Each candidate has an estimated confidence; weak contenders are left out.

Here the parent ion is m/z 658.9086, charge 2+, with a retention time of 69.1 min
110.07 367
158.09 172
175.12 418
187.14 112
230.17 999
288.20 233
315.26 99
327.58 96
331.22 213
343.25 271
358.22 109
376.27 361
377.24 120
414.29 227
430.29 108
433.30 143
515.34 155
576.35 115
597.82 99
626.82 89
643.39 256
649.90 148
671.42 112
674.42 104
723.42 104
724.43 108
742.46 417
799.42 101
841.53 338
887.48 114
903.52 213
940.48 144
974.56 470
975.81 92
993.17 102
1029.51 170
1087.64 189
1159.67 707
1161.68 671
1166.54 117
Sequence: [+229.1629]-LATQVVISTR (prob. 0.99)
Modifications: a TMT 6/10/11-plex tag on the N-terminus | Elemental formula: C55[13C]4H106N15[15N]O17 | Calculated mass: 1315.8026 Da | Matched intensity: 47% | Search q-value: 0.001 | Precursor neutral mass: 1315.803 Da | Residues whose order the peaks leave open: I7-T9
Peak identities:
230.17: cleaved tag
974.56: y9
175.12: y1
742.46: b5
841.53: b6
343.25: b1
643.39: b4
414.29: b2
903.52: y8
158.09: y1-NH3
515.34: b3
649.90: prec-H2O 2+
674.42: y6
315.26: a1

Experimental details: Sample source (organism): Felis catus. Recorded for this sample: material: kidney cortex. Proteins were digested with trypsin. Instrument used: Orbitrap Fusion Lumos.